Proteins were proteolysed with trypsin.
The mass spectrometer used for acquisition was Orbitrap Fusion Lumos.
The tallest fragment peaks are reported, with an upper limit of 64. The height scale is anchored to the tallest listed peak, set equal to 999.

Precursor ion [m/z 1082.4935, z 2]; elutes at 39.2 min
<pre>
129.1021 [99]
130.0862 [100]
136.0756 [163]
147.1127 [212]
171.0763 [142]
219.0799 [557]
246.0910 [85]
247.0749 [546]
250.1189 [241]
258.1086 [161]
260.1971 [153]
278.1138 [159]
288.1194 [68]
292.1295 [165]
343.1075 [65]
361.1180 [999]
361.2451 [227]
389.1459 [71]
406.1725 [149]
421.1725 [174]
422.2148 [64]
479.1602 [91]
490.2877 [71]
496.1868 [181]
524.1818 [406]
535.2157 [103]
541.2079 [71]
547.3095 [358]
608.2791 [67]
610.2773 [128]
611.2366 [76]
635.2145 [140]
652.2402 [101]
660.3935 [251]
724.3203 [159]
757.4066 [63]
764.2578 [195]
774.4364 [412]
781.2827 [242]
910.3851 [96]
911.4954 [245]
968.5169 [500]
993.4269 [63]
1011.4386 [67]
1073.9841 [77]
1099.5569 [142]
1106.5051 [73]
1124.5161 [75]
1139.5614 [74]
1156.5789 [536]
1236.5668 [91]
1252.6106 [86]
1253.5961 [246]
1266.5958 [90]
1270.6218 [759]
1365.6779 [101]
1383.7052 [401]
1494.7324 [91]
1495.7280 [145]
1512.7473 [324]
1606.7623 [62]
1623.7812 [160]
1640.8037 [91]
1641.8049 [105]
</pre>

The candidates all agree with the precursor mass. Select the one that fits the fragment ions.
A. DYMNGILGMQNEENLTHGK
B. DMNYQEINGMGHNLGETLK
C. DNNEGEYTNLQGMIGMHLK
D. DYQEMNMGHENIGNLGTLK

B, peptide DMNYQEINGMGHNLGETLK. For the b and y ions, the match counts are 3 for A, 20 for B, 2 for C and 5 for D.

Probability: 99%
Matched peaks: y1-H2O at 129.1021 | y1-NH3 at 130.0862 | imm(Y) at 136.0756 | y1 at 147.1127 | a2 at 219.0799 | internal-MN at 246.0910 | b2 at 247.0749 | internal-NY-CO at 250.1189 | internal-QE at 258.1086 | y2 at 260.1971 | internal-NY at 278.1138 | internal-GET at 288.1194 | internal-YQ at 292.1295 | b3-H2O at 343.1075 | b3 at 361.1180 | y3 at 361.2451 | internal-NYQ at 406.1725 | internal-YQE at 421.1725 | internal-GHNL at 422.2148 | y4 at 490.2877 | a4 at 496.1868 | b4 at 524.1818 | internal-NYQE at 535.2157 | y5 at 547.3095 | b5-NH3 at 635.2145 | b5 at 652.2402 | y6 at 660.3935 | y7-NH3 at 757.4066 | b6-NH3 at 764.2578 | y7 at 774.4364 | b6 at 781.2827 | y8 at 911.4954 | y9 at 968.5169 | parent-NH3 2+ at 1073.9841 | y10 at 1099.5569 | y11-NH3 at 1139.5614 | y11 at 1156.5789 | y12-H2O at 1252.6106 | y12-NH3 at 1253.5961 | y12 at 1270.6218 | y13 at 1383.7052 | y14-H2O at 1494.7324 | y14-NH3 at 1495.7280 | y14 at 1512.7473 | y15-NH3 at 1623.7812 | y15 at 1640.8037 | y15 isotope at 1641.8049